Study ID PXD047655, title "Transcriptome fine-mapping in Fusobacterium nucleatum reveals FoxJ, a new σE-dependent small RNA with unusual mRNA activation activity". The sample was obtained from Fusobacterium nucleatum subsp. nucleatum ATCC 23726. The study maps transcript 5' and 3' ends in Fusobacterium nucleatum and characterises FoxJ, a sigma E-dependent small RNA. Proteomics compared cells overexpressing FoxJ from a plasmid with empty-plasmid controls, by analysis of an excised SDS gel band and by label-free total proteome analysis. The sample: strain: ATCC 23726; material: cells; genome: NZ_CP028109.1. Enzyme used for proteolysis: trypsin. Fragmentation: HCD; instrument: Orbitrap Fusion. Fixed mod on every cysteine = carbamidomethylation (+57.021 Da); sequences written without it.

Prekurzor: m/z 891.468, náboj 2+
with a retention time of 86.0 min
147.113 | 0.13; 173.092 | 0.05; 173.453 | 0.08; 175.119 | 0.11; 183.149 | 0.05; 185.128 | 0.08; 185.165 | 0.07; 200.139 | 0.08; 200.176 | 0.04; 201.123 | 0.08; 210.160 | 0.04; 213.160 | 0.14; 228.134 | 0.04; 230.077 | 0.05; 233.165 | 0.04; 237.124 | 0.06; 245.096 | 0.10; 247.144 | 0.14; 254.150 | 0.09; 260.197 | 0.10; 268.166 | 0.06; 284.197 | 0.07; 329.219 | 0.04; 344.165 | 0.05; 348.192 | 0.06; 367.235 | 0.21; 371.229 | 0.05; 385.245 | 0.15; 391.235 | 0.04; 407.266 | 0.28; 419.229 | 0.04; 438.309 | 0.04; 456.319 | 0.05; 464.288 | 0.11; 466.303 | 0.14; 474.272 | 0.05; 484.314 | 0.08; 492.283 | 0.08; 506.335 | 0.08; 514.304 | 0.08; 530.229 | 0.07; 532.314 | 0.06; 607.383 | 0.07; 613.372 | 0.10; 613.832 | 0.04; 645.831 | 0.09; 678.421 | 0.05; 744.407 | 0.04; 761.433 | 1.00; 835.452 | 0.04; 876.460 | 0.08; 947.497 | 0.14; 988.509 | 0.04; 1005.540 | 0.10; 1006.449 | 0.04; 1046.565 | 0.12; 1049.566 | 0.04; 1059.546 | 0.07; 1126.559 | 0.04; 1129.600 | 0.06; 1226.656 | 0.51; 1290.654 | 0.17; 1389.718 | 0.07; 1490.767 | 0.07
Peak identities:
- y1, 175.119
- y7, 761.433
- y8, 876.460
- y9, 947.497
- y10, 1046.565
- y12, 1290.654
- y12 2+, 645.831
- b3, 329.219
- b4, 492.283
- y7-NH3, 744.407
- y11-CH4SO, 1129.600
- y12-CH4SO, 1226.656
- y12-CH4SO 2+, 613.832
- y13-CH4SO, 1389.718
- y14-CH4SO, 1490.767
- b2-H2O, 210.160
- b4-H2O, 474.272
- a2, 200.176
- a4, 464.288
- internal-PM(ox)V, 344.165
- internal-TGFL, 419.229
- internal-PM(ox)VAD, 530.229
Putative IDs:
1) KVTYPM(ox)VADPTGFLAR | 0.90
Modified residues: oxidation on M6
Formula: C81H128N20O23S
Share of listed intensity explained: 47%
Backbone bonds with an ion: 7 of 15
Organism: Fusobacterium nucleatum
Neutral mass: 1780.921 Da